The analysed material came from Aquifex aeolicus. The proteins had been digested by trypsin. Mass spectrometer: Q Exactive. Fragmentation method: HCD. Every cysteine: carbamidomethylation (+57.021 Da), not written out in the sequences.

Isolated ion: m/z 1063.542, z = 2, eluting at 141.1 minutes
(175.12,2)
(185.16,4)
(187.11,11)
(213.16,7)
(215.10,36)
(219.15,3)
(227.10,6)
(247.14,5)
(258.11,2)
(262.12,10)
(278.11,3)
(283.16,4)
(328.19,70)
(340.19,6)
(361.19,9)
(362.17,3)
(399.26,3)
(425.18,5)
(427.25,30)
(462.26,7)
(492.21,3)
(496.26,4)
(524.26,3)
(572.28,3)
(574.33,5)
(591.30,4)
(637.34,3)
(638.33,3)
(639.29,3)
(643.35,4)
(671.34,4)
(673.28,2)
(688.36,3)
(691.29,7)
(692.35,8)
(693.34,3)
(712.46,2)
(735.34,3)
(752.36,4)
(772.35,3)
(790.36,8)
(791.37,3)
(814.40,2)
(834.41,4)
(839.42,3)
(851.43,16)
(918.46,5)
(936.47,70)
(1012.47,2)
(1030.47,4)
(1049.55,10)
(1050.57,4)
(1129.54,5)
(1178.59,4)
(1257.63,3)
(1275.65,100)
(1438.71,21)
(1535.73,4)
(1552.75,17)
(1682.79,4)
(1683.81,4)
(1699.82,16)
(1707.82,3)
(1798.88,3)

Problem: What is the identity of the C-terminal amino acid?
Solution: Lysine, K.

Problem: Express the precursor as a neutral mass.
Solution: 2125.069 Da, i.e. (m/z − 1.00728) × 2.

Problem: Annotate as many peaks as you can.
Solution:
y4	462.26
y5 +E	591.30
y6 +T	692.35
y7 +F	839.42
y8 +P	936.47
y9 +I	1049.55
y10 +E	1178.59
y11 +P	1275.65
y11²⁺	638.33
y12 +Y	1438.71
y13 +N	1552.75
y14 +F	1699.82
y15 +V	1798.88
b2 +DV	215.10
b3 +I	328.19
b4 +V	427.25
b5 +F	574.33
b6 +N	688.36
b7 +Y	851.43
y8-H2O	918.46
y11-H2O	1257.63
y13-NH3	1535.73
y14-NH3	1682.79
b6-NH3	671.34
b7-NH3	834.41
a2	187.11
a4	399.26
int VI-CO	185.16
int VI	213.16
int VF-CO	219.15
int PE	227.10
int VF	247.14
int FN	262.12
int NY	278.11
int PEI	340.19
int VFN	361.19
int FNY	425.18

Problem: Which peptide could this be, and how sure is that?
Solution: DVIVFNYPEIPFTESEVK - confident